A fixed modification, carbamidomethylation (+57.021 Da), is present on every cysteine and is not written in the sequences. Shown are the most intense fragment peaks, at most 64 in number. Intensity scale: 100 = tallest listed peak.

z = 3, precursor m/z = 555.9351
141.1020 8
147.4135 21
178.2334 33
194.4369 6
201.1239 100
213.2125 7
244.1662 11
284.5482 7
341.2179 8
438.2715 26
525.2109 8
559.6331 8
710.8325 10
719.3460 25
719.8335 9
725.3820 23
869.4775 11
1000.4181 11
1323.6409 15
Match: DINM[+15.9949]SNIHSEAPPPK
Chance of being right: 0.90
Elemental formula: C70H112N20O25S
Precursor mass error: +0.4 ppm
Cleavages seen: 6 of 14
Residues whose order the peaks leave open: D1-I2, M4-H8, S9-A11, P14-K15
Marked peaks:
a2: 201.1239
y2: 244.1662
y3: 341.2179
y4: 438.2715
y13-NH3(2+): 710.8325
y13(2+): 719.3460
y7: 725.3820
y12: 1323.6409

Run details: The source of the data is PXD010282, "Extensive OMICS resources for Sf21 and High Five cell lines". The study's record names Spodoptera frugiperda and Trichoplusia ni. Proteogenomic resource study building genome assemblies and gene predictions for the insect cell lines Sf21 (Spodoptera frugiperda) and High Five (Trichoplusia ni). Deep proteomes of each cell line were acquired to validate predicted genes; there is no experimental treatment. Sample details: strain: High Five; material: cells; extract: tryptic peptides, high pH reversed-phase prefractionated; method: MaxQuant Andromeda peak list, HCD FTMS. enzyme=trypsin. Fragment m/z values are singly charged equivalents where a charge could be assigned, and as recorded otherwise.